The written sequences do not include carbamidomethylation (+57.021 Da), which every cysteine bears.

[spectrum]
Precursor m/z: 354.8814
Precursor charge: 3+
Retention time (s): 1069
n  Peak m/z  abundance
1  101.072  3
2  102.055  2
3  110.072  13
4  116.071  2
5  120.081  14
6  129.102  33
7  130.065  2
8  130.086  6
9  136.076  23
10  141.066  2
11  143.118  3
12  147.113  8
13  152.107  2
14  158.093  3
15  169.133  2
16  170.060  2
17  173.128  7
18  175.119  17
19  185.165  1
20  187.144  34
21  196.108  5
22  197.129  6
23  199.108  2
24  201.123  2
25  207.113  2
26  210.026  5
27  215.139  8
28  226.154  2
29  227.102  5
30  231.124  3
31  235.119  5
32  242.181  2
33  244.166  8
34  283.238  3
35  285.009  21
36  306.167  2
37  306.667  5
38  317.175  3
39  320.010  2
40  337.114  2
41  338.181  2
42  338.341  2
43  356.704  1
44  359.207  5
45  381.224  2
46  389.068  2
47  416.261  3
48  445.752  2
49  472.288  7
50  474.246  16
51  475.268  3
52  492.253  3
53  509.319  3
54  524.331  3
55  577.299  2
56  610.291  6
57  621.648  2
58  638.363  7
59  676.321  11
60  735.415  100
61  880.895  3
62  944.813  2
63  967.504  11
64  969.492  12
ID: LTLPEKHPK, probability 0.99
Mods: none
Monoisotopic mass: 1061.6233 Da
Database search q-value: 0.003
Taxon: Acanthamoeba castellanii
Neutral mass: 1061.622 Da
Termini: one end was not made by the enzyme
Residues the ladder does not order: L1-T2
What each peak is:
y1 147.113
y2 244.166
y3 381.224
y4 509.319
y5 638.363
y6 735.415
b2 215.139
y1-H2O 129.102
y1-NH3 130.086
y2-H2O 226.154
y6-H2O 2+ 359.207
b2-H2O 197.129
a2 187.144
int. PE-CO 199.108
int. PE 227.102
int. HP 235.119
int. PEKH 492.253
imm E 102.055
imm H 110.072

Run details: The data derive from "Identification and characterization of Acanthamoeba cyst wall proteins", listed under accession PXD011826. Origin (species): Acanthamoeba castellanii str. Neff. Experimental condition: strain: Neff; material: purified mature cyst walls. For digestion, trypsin was used.